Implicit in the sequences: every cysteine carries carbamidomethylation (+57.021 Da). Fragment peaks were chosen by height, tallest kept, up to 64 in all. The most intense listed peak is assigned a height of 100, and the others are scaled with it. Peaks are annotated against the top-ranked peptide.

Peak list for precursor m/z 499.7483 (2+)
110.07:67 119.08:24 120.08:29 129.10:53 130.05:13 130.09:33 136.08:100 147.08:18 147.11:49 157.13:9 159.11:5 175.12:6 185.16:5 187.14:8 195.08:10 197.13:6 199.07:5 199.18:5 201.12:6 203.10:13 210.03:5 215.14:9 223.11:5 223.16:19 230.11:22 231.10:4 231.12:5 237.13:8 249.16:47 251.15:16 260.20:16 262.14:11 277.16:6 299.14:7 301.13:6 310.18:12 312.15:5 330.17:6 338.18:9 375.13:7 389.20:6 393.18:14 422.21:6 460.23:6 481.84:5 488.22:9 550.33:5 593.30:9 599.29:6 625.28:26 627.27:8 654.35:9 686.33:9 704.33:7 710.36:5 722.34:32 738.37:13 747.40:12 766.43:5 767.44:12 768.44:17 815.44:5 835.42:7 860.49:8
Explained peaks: y1+ = 147.11; y2+ = 262.14; y3+ = 393.18; y5+ = 593.30; y6+ = 722.34; y7+ = 835.42; b2+ = 277.16; y1-H2O+ = 129.10; y1-NH3+ = 130.09; y6-H2O+ = 704.33; a2+ = 249.16; IES-H2O internal = 312.15; IES internal = 330.17; imm. Y = 136.08
Plausible peptides:
1) YIESIMDK - 0.99
Modified residues: none; Chemical formula: C44H71N9O15S; Calculated mass: 997.4790 Da; Matched intensity: 41%; Bond coverage: 6 of 7; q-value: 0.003; Measured neutral mass: 997.482 Da

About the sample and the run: Conditions of this sample: organism: Plasmodium falciparum; strain: NF54; extract: streptavidin pull-down of biotinylated proteins; method: nanoLC-MS/MS Orbitrap Exploris 480 DDA positive mode. Cleavage enzyme: trypsin. Fragmentation | HCD.